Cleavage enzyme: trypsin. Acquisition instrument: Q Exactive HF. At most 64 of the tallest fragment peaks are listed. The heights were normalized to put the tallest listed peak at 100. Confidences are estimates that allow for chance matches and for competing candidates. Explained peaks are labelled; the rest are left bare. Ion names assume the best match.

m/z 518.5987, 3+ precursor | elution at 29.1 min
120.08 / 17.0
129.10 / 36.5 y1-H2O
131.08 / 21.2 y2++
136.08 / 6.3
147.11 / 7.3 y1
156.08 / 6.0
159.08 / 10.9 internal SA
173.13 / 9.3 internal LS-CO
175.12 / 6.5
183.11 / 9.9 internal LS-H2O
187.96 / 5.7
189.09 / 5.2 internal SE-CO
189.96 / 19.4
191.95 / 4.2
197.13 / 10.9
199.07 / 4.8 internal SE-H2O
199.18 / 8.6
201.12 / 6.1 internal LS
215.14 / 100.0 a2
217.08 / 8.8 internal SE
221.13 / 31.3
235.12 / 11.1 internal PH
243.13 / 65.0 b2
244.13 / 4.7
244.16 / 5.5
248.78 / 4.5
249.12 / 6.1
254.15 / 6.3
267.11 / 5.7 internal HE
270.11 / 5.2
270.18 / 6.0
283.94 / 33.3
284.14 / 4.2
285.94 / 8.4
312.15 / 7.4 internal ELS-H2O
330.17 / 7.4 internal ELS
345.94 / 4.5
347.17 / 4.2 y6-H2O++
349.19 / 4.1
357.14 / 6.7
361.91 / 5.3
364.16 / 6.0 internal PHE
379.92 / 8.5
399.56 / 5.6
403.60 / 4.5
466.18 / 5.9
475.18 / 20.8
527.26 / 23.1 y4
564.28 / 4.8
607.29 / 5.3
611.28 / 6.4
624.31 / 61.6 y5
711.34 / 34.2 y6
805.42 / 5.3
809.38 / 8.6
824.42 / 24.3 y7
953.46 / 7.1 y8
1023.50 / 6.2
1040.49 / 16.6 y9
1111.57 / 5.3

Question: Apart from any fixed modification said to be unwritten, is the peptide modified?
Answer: No, none to report.

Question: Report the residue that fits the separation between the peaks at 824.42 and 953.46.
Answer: The match is glutamate (E): gap 129.04, residue mass 129.04.

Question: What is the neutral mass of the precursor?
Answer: It comes to 1552.774 Da, via (m/z − 1.00728) × 3.

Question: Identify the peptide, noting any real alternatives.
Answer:
1) IELSASEISPHENK 99%

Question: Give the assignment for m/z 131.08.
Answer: Ion y2++ is the peak at m/z 131.08: the last 2 residues (NK), charge 2+.

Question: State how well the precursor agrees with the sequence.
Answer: Theoretical m/z = 518.5984, thus error = +0.6 ppm.